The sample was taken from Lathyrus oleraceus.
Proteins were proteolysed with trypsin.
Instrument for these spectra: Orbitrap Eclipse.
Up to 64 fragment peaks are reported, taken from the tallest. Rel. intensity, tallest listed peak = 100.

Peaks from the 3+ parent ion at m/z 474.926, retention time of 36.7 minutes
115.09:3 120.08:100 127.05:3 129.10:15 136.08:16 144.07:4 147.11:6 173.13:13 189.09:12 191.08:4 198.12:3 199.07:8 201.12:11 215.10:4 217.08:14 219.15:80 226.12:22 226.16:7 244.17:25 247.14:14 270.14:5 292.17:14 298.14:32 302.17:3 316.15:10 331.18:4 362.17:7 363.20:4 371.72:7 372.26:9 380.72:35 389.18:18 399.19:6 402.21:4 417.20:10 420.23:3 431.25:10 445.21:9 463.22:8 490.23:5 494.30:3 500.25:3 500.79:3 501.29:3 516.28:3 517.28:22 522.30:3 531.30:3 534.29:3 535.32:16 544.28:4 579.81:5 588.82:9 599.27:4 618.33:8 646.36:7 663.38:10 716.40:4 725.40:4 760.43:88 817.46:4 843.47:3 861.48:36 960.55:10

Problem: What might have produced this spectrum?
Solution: {"FVDTVTPQYKPK": "near certain, 99%"}

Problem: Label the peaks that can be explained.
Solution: 120.08: immonium F | 129.10: y1-H2O | 136.08: immonium Y | 147.11: y1 | 173.13: int. TV-CO | 189.09: int. DT-CO | 198.12: int. PQ-CO | 199.07: int. DT-H2O | 201.12: int. TV | 215.10: int. VD | 217.08: int. DT | 219.15: a2 | 226.12: int. PQ | 226.16: y2-H2O | 244.17: y2 | 247.14: b2 | 292.17: int. YK | 298.14: int. VDT-H2O | 302.17: int. TVT | 316.15: int. VDT | 362.17: b3 | 372.26: y3 | 380.72: y6^2+ | 389.18: int. PQY | 417.20: int. DTVT | 420.23: int. QYK | 431.25: y7^2+ | 445.21: b4-H2O | 463.22: b4 | 490.23: int. TPQY | 517.28: int. PQYK | 522.30: y9-H2O^2+ | 531.30: y9^2+ | 535.32: y4 | 544.28: b5-H2O | 579.81: y10-H2O^2+ | 588.82: y10^2+ | 646.36: y5-NH3 | 663.38: y5 | 760.43: y6 | 843.47: y7-H2O | 861.48: y7 | 960.55: y8

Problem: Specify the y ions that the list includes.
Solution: y1, y2, y3, y4, y5, y6, y7, y8, y9 and y10.

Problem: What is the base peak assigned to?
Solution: The identity of the m/z 120.08 peak is immonium F: the immonium ion of phenylalanine.